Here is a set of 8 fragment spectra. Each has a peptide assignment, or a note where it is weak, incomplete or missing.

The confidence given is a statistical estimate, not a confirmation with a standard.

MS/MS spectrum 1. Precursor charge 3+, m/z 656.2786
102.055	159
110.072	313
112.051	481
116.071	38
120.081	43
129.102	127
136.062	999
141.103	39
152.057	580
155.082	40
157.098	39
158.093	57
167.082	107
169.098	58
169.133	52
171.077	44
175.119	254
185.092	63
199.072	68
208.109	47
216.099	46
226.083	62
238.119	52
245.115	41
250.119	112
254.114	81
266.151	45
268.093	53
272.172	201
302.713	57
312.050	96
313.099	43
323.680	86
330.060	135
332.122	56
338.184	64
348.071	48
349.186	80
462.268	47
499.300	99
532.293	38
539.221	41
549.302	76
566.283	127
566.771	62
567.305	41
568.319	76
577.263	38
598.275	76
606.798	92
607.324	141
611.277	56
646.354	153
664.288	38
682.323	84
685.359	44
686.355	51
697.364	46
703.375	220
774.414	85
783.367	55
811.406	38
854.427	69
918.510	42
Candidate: EGHNEAGTTS[+79.9663]EAGPSLSSR
ID confidence: 35%
Alternatives: EGHNEAGT[+79.9663]TSEAGPSLSSR, probability 30%; EGHNEAGTT[+79.9663]SEAGPSLSSR, probability 25%
Peaks accounted for (first sequence):
102.055	159	a1
110.072	313	imm H
112.051	481	?
116.071	38	?
120.081	43	?
129.102	127	?
136.062	999	?
141.103	39	?
152.057	580	?
155.082	40	?
157.098	39	?
158.093	57	y1-NH3
167.082	107	?
169.098	58	?
169.133	52	?
171.077	44	?
175.119	254	y1
185.092	63	?
199.072	68	?
208.109	47	?
216.099	46	?
226.083	62	?
238.119	52	?
245.115	41	?
250.119	112	?
254.114	81	?
266.151	45	y5-H2O(2+)
268.093	53	?
272.172	201	?
302.713	57	?
312.050	96	?
313.099	43	?
323.680	86	y6(2+)
330.060	135	?
332.122	56	?
338.184	64	?
348.071	48	?
349.186	80	y3
462.268	47	y4
499.300	99	?
532.293	38	?
539.221	41	?
549.302	76	y5
566.283	127	?
566.771	62	?
567.305	41	?
568.319	76	?
577.263	38	?
598.275	76	?
606.798	92	?
607.324	141	?
611.277	56	?
646.354	153	y6
664.288	38	?
682.323	84	?
685.359	44	y7-H2O
686.355	51	y7-NH3
697.364	46	?
703.375	220	y7
774.414	85	y8
783.367	55	?
811.406	38	?
854.427	69	?
918.510	42	?

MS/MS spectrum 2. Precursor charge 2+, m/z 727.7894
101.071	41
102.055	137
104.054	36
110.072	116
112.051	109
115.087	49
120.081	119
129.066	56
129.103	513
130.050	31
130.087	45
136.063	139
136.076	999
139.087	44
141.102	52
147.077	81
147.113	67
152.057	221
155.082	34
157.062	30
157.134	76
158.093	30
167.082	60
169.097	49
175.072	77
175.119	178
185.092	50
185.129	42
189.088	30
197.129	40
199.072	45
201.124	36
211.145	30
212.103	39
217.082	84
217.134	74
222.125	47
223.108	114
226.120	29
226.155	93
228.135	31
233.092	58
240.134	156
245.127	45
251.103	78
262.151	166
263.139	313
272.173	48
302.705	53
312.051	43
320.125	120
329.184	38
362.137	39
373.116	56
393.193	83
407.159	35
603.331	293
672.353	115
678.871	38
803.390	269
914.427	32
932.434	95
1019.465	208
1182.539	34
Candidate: SSYSEMS[+79.9663]PLMSR
ID confidence: 99%
Alternatives: n/a
Error: +1.6 ppm; Bond coverage: 5 of 11
Peaks accounted for:
101.071	41	?
102.055	137	imm E
104.054	36	imm M
110.072	116	?
112.051	109	?
115.087	49	?
120.081	119	?
129.066	56	?
129.103	513	?
130.050	31	?
130.087	45	?
136.063	139	?
136.076	999	imm Y
139.087	44	?
141.102	52	?
147.077	81	a2
147.113	67	?
152.057	221	?
155.082	34	?
157.062	30	b2-H2O
157.134	76	?
158.093	30	y1-NH3
167.082	60	?
169.097	49	?
175.072	77	b2
175.119	178	y1
185.092	50	?
185.129	42	?
189.088	30	int. SE-CO
197.129	40	?
199.072	45	int. SE-H2O
201.124	36	?
211.145	30	int. PL
212.103	39	?
217.082	84	int. SE
217.134	74	?
222.125	47	?
223.108	114	int. SY-CO
226.120	29	?
226.155	93	?
228.135	31	?
233.092	58	int. SY-H2O
240.134	156	?
245.127	45	y2-NH3
251.103	78	int. SY
262.151	166	y2
263.139	313	?
272.173	48	?
302.705	53	?
312.051	43	?
320.125	120	b3-H2O
329.184	38	?
362.137	39	?
373.116	56	?
393.193	83	y3
407.159	35	b4-H2O
603.331	293	y5
672.353	115	y6-H3PO4
678.871	38	?
803.390	269	y7-H3PO4
914.427	32	?
932.434	95	y8-H3PO4
1019.465	208	y9-H3PO4
1182.539	34	y10-H3PO4

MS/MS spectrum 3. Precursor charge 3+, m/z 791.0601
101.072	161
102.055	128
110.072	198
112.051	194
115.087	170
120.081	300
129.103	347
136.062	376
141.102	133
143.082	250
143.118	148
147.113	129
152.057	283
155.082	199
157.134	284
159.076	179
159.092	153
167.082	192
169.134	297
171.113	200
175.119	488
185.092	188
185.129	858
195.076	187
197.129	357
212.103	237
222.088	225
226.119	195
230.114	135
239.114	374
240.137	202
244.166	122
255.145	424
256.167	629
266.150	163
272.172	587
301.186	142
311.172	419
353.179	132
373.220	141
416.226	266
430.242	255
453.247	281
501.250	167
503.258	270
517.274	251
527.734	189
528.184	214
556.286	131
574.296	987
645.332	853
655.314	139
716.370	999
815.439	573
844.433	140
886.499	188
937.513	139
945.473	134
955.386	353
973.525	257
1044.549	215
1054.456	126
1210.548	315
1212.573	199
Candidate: ALAPPSPS[+79.9663]PSVGSVASAVAAGSGTPR
ID confidence: 35%
Alternatives: ALAPPS[+79.9663]PSPSVGSVASAVAAGSGTPR, probability 35%; ALAPPSPSPS[+79.9663]VGSVASAVAAGSGTPR, probability 15%; ALAPPSPSPSVGS[+79.9663]VASAVAAGSGTPR, probability 10%
Peaks accounted for (first sequence):
101.072	161	?
102.055	128	?
110.072	198	?
112.051	194	?
115.087	170	int. AA-CO
120.081	300	?
129.103	347	?
136.062	376	?
141.102	133	?
143.082	250	int. AA
143.118	148	int. VA-CO
147.113	129	?
152.057	283	?
155.082	199	?
157.134	284	a2
159.076	179	int. AS
159.092	153	?
167.082	192	int. PS-H2O
169.134	297	?
171.113	200	int. VA
175.119	488	y1
185.092	188	int. PS
185.129	858	b2
195.076	187	?
197.129	357	?
212.103	237	int. ASA-H2O
222.088	225	?
226.119	195	?
230.114	135	int. ASA
239.114	374	?
240.137	202	?
244.166	122	?
255.145	424	y2-NH3
256.167	629	b3
266.150	163	int. APP
272.172	587	y2
301.186	142	?
311.172	419	?
353.179	132	?
373.220	141	y3
416.226	266	?
430.242	255	y4
453.247	281	?
501.250	167	?
503.258	270	?
517.274	251	y5
527.734	189	?
528.184	214	?
556.286	131	y6-H2O
574.296	987	y6
645.332	853	y7
655.314	139	?
716.370	999	y8
815.439	573	y9
844.433	140	?
886.499	188	?
937.513	139	?
945.473	134	?
955.386	353	?
973.525	257	?
1044.549	215	y12
1054.456	126	?
1210.548	315	b13-H2O
1212.573	199	?

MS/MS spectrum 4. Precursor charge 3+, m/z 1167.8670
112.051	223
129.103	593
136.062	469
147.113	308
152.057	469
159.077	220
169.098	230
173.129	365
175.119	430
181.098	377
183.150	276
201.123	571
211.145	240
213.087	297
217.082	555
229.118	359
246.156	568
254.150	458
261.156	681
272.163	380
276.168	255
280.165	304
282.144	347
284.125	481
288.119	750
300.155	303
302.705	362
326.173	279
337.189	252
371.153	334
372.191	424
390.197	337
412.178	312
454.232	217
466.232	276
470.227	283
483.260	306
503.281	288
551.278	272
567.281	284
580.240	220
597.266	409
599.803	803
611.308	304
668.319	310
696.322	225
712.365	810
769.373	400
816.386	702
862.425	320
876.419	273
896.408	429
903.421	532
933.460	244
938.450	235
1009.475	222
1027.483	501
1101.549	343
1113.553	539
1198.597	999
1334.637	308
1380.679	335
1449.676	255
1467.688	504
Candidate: IDAPDAQNAPLDQSQLTGES[+79.9663]ATPPAATEEIENK
ID confidence: 40%
Alternatives: IDAPDAQNAPLDQSQLTGESAT[+79.9663]PPAATEEIENK, probability 25%; IDAPDAQNAPLDQSQLT[+79.9663]GESATPPAATEEIENK, probability 15%; IDAPDAQNAPLDQS[+79.9663]QLTGESATPPAATEEIENK, probability 10%
Peaks accounted for (first sequence):
112.051	223	?
129.103	593	y1-H2O
136.062	469	?
147.113	308	y1
152.057	469	?
159.077	220	?
169.098	230	?
173.129	365	?
175.119	430	?
181.098	377	?
183.150	276	?
201.123	571	a2
211.145	240	?
213.087	297	?
217.082	555	?
229.118	359	b2
246.156	568	?
254.150	458	?
261.156	681	y2
272.163	380	a3
276.168	255	?
280.165	304	?
282.144	347	b3-H2O
284.125	481	int. DAP
288.119	750	int. TGE
300.155	303	b3
302.705	362	?
326.173	279	int. PLD
337.189	252	int. PPAA
371.153	334	?
372.191	424	y3-H2O
390.197	337	y3
412.178	312	?
454.232	217	int. PLDQ
466.232	276	?
470.227	283	int. PAATE
483.260	306	?
503.281	288	y4
551.278	272	y10(2+)
567.281	284	int. PPAATE
580.240	220	?
597.266	409	int. PDAQNA
599.803	803	y11(2+)
611.308	304	?
668.319	310	?
696.322	225	?
712.365	810	?
769.373	400	?
816.386	702	?
862.425	320	y7
876.419	273	?
896.408	429	b9
903.421	532	?
933.460	244	y8
938.450	235	?
1009.475	222	?
1027.483	501	?
1101.549	343	y10
1113.553	539	?
1198.597	999	y11
1334.637	308	?
1380.679	335	?
1449.676	255	?
1467.688	504	?

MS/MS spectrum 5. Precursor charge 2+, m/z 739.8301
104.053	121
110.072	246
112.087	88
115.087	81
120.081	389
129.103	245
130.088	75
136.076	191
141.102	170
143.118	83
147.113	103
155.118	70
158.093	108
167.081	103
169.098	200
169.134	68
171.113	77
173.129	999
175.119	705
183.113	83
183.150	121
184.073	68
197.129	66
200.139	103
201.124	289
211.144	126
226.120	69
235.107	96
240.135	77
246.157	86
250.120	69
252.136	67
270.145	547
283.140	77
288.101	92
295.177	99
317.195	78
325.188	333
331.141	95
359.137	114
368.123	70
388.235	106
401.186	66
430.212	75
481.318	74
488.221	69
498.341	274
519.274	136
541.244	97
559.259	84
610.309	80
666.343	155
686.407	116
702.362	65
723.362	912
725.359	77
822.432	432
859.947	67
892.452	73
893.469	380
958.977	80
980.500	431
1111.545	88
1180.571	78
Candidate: SLS[+79.9663]MSAVGFMAAAR
ID confidence: 95%
Alternatives: n/a
Error: -0.2 ppm; Bond coverage: 12 of 13; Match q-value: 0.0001
Peaks accounted for:
104.053	121	imm M
110.072	246	?
112.087	88	imm R-NH3
115.087	81	?
120.081	389	imm F
129.103	245	?
130.088	75	?
136.076	191	?
141.102	170	?
143.118	83	int. AV-CO
147.113	103	?
155.118	70	?
158.093	108	y1-NH3
167.081	103	?
169.098	200	?
169.134	68	?
171.113	77	int. AV
173.129	999	a2
175.119	705	y1
183.113	83	b2-H2O
183.150	121	?
184.073	68	?
197.129	66	?
200.139	103	?
201.124	289	b2
211.144	126	?
226.120	69	?
235.107	96	?
240.135	77	?
246.157	86	y2
250.120	69	?
252.136	67	?
270.145	547	b3-H3PO4
283.140	77	?
288.101	92	?
295.177	99	?
317.195	78	y3
325.188	333	?
331.141	95	?
359.137	114	?
368.123	70	b3
388.235	106	y4
401.186	66	b4-H3PO4
430.212	75	?
481.318	74	?
488.221	69	b5-H3PO4
498.341	274	?
519.274	136	y5
541.244	97	?
559.259	84	b6-H3PO4
610.309	80	?
666.343	155	y6
686.407	116	?
702.362	65	?
723.362	912	y7
725.359	77	?
822.432	432	y8
859.947	67	?
892.452	73	?
893.469	380	y9
958.977	80	?
980.500	431	y10
1111.545	88	y11
1180.571	78	y12-H3PO4

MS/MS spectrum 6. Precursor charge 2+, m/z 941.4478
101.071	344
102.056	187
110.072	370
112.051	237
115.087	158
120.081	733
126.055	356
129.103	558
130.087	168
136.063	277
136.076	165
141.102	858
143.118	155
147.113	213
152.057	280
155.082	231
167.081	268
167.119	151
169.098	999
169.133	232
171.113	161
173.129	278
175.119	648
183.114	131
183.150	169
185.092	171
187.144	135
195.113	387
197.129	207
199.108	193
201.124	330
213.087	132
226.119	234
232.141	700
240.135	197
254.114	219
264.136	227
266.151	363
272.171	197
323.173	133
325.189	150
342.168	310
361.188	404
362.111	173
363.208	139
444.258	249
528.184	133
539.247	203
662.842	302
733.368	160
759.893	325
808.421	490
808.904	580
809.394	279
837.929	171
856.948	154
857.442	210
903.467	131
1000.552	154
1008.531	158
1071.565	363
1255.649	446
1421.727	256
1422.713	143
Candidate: APPPPS[+79.9663]PSPAAVAALMDGR
ID confidence: 98%
Alternatives: n/a
Error: -2.4 ppm; Bond coverage: 9 of 18; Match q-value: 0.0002
Peaks accounted for:
101.071	344	?
102.056	187	?
110.072	370	?
112.051	237	?
115.087	158	?
120.081	733	?
126.055	356	?
129.103	558	?
130.087	168	?
136.063	277	?
136.076	165	?
141.102	858	a2
143.118	155	?
147.113	213	?
152.057	280	?
155.082	231	?
167.081	268	?
167.119	151	?
169.098	999	b2
169.133	232	?
171.113	161	?
173.129	278	?
175.119	648	y1
183.114	131	?
183.150	169	?
185.092	171	?
187.144	135	?
195.113	387	?
197.129	207	?
199.108	193	?
201.124	330	?
213.087	132	?
226.119	234	?
232.141	700	y2
240.135	197	int. PAA
254.114	219	?
264.136	227	?
266.151	363	b3
272.171	197	?
323.173	133	?
325.189	150	?
342.168	310	?
361.188	404	?
362.111	173	int. PPS[+79.9663]
363.208	139	b4
444.258	249	?
528.184	133	?
539.247	203	?
662.842	302	y14-H3PO4(2+)
733.368	160	y7
759.893	325	y16-H3PO4(2+)
808.421	490	y17-H3PO4(2+)
808.904	580	?
809.394	279	?
837.929	171	?
856.948	154	y18-H3PO4(2+)
857.442	210	y18-H3PO4(2+) iso1
903.467	131	y9
1000.552	154	?
1008.531	158	?
1071.565	363	y11
1255.649	446	y13
1421.727	256	y15-H3PO4
1422.713	143	?

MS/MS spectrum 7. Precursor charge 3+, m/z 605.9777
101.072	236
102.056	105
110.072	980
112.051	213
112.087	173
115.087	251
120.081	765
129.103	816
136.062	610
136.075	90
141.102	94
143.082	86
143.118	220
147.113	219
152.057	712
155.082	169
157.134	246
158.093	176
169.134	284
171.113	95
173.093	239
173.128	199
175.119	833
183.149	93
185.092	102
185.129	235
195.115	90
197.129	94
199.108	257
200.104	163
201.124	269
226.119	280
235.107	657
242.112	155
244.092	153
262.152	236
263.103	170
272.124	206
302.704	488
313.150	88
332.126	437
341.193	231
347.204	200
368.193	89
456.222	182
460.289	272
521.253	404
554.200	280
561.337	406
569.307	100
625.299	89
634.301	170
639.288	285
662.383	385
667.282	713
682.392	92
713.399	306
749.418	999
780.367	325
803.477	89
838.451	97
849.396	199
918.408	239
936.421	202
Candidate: RT[+79.9663]TDILSSISTTLTAR
ID confidence: 65%
Alternatives: RTT[+79.9663]DILSSISTTLTAR, probability 35%
Peaks accounted for (first sequence):
101.072	236	?
102.056	105	?
110.072	980	?
112.051	213	?
112.087	173	imm R-NH3
115.087	251	?
120.081	765	?
129.103	816	?
136.062	610	?
136.075	90	?
141.102	94	?
143.082	86	?
143.118	220	?
147.113	219	?
152.057	712	?
155.082	169	?
157.134	246	?
158.093	176	y1-NH3
169.134	284	?
171.113	95	?
173.093	239	?
173.128	199	?
175.119	833	y1
183.149	93	?
185.092	102	?
185.129	235	?
195.115	90	?
197.129	94	?
199.108	257	?
200.104	163	?
201.124	269	?
226.119	280	?
235.107	657	?
242.112	155	?
244.092	153	?
262.152	236	?
263.103	170	?
272.124	206	?
302.704	488	?
313.150	88	?
332.126	437	?
341.193	231	b3-H3PO4
347.204	200	y3
368.193	89	?
456.222	182	b4-H3PO4
460.289	272	y4
521.253	404	?
554.200	280	b4
561.337	406	y5
569.307	100	b5-H3PO4
625.299	89	?
634.301	170	?
639.288	285	a5
662.383	385	y6
667.282	713	b5
682.392	92	b6-H3PO4
713.399	306	?
749.418	999	y7
780.367	325	b6
803.477	89	?
838.451	97	?
849.396	199	b7-H2O
918.408	239	?
936.421	202	b8-H2O

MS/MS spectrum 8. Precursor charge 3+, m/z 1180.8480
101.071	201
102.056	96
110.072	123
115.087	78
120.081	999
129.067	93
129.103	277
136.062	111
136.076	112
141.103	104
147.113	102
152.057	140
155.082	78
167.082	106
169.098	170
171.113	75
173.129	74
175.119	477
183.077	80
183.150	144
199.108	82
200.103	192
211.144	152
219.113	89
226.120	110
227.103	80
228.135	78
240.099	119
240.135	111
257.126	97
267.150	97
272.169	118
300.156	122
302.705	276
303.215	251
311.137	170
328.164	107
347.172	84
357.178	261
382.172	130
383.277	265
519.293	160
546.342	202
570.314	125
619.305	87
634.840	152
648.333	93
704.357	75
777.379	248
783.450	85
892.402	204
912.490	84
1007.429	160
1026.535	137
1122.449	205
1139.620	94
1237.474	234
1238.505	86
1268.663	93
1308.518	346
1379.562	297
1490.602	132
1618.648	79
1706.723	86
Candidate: LIRYPS[+79.9663]AENLESSFFAQQAADDDDEESEKR
ID confidence: 99%
Alternatives: n/a
Error: -4.1 ppm; Bond coverage: 15 of 29; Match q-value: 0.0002
Peaks accounted for:
101.071	201	imm Q
102.056	96	imm E
110.072	123	?
115.087	78	?
120.081	999	imm F
129.067	93	?
129.103	277	?
136.062	111	?
136.076	112	imm Y
141.103	104	?
147.113	102	?
152.057	140	?
155.082	78	?
167.082	106	?
169.098	170	?
171.113	75	?
173.129	74	?
175.119	477	y1
183.077	80	?
183.150	144	?
199.108	82	?
200.103	192	int. AQ
211.144	152	?
219.113	89	int. FA
226.120	110	?
227.103	80	?
228.135	78	int. NL
240.099	119	?
240.135	111	?
257.126	97	int. QQ
267.150	97	?
272.169	118	?
300.156	122	?
302.705	276	?
303.215	251	y2
311.137	170	?
328.164	107	int. AQQ
347.172	84	int. FAQ
357.178	261	int. ENL
382.172	130	?
383.277	265	b3
519.293	160	y4
546.342	202	b4
570.314	125	b10-H3PO4(2+)
619.305	87	b10(2+)
634.840	152	b11-H3PO4(2+)
648.333	93	y5
704.357	75	?
777.379	248	y6
783.450	85	b7-H3PO4
892.402	204	y7
912.490	84	b8-H3PO4
1007.429	160	y8
1026.535	137	b9-H3PO4
1122.449	205	y9
1139.620	94	b10-H3PO4
1237.474	234	y10
1238.505	86	?
1268.663	93	b11-H3PO4
1308.518	346	y11
1379.562	297	y12
1490.602	132	y13-NH3
1618.648	79	y14-NH3
1706.723	86	y15

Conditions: Sample species: Neurospora crassa. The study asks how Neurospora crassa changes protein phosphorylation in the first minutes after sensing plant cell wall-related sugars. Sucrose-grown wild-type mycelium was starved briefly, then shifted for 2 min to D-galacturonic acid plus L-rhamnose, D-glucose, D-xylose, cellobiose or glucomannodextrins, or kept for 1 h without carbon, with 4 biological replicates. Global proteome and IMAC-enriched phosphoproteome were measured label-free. Proteins were digested with trypsin. The instrument in this experiment was Q Exactive.